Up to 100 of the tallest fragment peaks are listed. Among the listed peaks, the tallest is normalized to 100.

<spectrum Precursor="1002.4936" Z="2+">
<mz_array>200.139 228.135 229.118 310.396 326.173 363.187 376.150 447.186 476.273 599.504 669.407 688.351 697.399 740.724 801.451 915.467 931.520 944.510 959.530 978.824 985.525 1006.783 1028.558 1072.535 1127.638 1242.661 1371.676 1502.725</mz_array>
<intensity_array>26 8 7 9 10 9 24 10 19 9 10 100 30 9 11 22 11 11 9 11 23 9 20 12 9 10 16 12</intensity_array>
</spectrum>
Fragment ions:
- 200.139: int. LN-CO
- 228.135: int. LN
- 229.118: int. VE
- 326.173: int. IPD
- 363.187: y3
- 376.150: int. PYD
- 447.186: b4
- 476.273: y4
- 688.351: y6
- 801.451: y7
- 915.467: y8
- 1028.558: y9
- 1127.638: y10
- 1242.661: y11
- 1371.676: y12
Sequence: APYDSVEDVLNIPDLSEK
P(correct): 99%
Chemical formula: C88H138N20O33
Theoretical neutral mass: 2002.9735 Da
Share of listed intensity explained: 65%
Precursor neutral mass: 2002.973 Da
Peptide ends: one end was not made by the enzyme
Order not shown by the fragments: A1-D4, S5-V6, P13-D14, S16-K18

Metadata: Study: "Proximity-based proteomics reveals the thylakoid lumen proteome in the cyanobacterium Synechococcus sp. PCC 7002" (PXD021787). The study covers Synechococcus sp. and Picosynechococcus sp. PCC 7002. The peptides result from digestion with trypsin. Run on Q Exactive HF-X. The software merged each recognised isotope cluster into one peak at charge 1.